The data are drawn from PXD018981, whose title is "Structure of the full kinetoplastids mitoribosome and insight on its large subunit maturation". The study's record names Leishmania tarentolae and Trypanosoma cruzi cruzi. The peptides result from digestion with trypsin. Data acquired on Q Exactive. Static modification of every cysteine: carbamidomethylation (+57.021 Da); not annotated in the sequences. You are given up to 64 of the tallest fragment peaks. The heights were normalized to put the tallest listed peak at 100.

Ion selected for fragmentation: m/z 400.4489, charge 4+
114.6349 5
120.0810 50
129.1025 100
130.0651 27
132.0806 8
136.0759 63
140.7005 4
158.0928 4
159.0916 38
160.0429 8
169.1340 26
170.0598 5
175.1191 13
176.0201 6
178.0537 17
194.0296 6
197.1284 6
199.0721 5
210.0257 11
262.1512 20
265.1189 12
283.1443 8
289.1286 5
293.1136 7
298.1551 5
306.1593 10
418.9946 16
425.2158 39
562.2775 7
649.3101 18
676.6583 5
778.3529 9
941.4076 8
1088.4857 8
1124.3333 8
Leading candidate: PVKWFYESHYSR
Est. probability: 99%
Mods: none; Chemical formula: C77H103N19O19; Theoretical neutral mass: 1597.7678 Da; Error: -0.8 ppm; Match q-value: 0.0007; Organism: Leishmania tarentolae; Observed mass: 1597.766 Da
Peak labels:
114.6349 5 ?
120.0810 50 imm(F)
129.1025 100 ?
130.0651 27 ?
132.0806 8 ?
136.0759 63 imm(Y)
140.7005 4 ?
158.0928 4 y1-17
159.0916 38 imm(W)
160.0429 8 ?
169.1340 26 a2
170.0598 5 ?
175.1191 13 y1
176.0201 6 ?
178.0537 17 ?
194.0296 6 ?
197.1284 6 b2
199.0721 5 ?
210.0257 11 ?
262.1512 20 y2
265.1189 12 int YE-28
283.1443 8 ?
289.1286 5 ?
293.1136 7 int YE
298.1551 5 ?
306.1593 10 ?
418.9946 16 ?
425.2158 39 y3
562.2775 7 y4
649.3101 18 y5
676.6583 5 ?
778.3529 9 y6
941.4076 8 y7
1088.4857 8 y8
1124.3333 8 ?